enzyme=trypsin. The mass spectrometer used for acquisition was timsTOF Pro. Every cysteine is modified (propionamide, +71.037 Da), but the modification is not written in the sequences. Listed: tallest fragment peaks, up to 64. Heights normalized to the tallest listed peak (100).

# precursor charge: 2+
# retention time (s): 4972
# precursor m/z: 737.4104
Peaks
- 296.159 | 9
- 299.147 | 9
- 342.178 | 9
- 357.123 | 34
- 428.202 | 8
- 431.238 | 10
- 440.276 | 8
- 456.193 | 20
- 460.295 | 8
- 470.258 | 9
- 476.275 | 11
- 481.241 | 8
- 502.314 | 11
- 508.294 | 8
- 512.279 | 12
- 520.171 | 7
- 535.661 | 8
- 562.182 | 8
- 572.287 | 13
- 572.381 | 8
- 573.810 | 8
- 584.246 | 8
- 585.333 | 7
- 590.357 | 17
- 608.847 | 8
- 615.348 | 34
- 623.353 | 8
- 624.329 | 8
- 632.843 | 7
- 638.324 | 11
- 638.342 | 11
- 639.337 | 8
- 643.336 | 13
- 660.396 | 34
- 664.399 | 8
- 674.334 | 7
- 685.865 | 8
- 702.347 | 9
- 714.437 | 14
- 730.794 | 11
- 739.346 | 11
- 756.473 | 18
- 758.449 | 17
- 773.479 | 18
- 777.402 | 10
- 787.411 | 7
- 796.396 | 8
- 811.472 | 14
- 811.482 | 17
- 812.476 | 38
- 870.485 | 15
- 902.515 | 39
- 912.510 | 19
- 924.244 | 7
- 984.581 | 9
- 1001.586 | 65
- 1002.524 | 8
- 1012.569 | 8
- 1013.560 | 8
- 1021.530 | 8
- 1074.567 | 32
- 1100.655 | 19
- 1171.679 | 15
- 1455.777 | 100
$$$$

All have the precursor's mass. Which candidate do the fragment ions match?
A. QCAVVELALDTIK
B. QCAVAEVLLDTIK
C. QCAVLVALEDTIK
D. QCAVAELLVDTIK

Answer: A
Matched b and y ions stand at 8 for A, 4 for B, 4 for C and 4 for D.

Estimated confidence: 0.99
Fragment matches: b3-NH3+ = 357.123; b4-NH3+ = 456.193; y4+ = 476.275; b5+ = 572.287; y6+ = 660.396; y7+ = 773.479; b7-H2O+ = 796.396; y8+ = 902.515; y9+ = 1001.586; y10+ = 1100.655; y11+ = 1171.679